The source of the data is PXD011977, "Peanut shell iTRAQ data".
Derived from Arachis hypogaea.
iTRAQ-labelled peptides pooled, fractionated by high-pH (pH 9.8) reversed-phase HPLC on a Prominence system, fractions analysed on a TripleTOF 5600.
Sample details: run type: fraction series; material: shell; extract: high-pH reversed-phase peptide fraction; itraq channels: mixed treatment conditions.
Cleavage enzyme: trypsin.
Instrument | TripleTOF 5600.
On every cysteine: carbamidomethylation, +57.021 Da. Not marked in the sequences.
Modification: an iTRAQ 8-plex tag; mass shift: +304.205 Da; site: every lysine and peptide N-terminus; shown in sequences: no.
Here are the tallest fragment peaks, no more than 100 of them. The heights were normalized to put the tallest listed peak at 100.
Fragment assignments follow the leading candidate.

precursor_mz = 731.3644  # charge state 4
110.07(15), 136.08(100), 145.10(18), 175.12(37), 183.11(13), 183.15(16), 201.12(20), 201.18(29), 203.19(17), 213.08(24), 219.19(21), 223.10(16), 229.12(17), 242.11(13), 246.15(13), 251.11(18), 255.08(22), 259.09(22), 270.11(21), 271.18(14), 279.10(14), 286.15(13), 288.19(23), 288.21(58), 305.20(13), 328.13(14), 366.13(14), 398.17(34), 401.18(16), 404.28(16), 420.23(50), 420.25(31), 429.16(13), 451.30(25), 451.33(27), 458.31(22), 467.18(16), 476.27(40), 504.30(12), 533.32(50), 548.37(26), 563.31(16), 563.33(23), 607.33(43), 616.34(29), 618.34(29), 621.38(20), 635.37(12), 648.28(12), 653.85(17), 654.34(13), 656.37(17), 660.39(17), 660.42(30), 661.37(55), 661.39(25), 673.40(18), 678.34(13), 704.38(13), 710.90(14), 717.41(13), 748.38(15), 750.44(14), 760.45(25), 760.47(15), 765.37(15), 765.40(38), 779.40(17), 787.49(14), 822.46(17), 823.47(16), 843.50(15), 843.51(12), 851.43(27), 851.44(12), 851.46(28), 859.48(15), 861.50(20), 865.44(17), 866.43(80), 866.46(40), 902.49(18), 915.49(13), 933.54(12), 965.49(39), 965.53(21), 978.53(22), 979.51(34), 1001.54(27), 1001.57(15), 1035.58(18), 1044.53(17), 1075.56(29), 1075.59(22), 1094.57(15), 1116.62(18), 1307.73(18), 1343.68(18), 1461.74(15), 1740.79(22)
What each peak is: 136.08 [Y immonium] | 175.12 [y1] | 271.18 [y2-17] | 288.21 [y2] | 533.32 [b2] | 616.34 [y5] | 661.37 [b3] | 760.45 [b4] | 779.40 [y6] | 843.50 [b5-18] | 861.50 [b5] | 866.43 [y7] | 965.49 [y8] | 1001.57 [b7-18] | 1075.56 [y9-18] | 1343.68 [y11] | 1740.79 [y15]
Shortlist:
  N(+0.98)LQVTASYPDGQSYQVSYNVDLR 99%
PTMs: deamidation on N1
Elemental formula: C121[13C]7H196N33[15N]O44
Mass error: -2.2 ppm
Bonds covered: 12 of 22
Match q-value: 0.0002
Observed mass: 2921.428 Da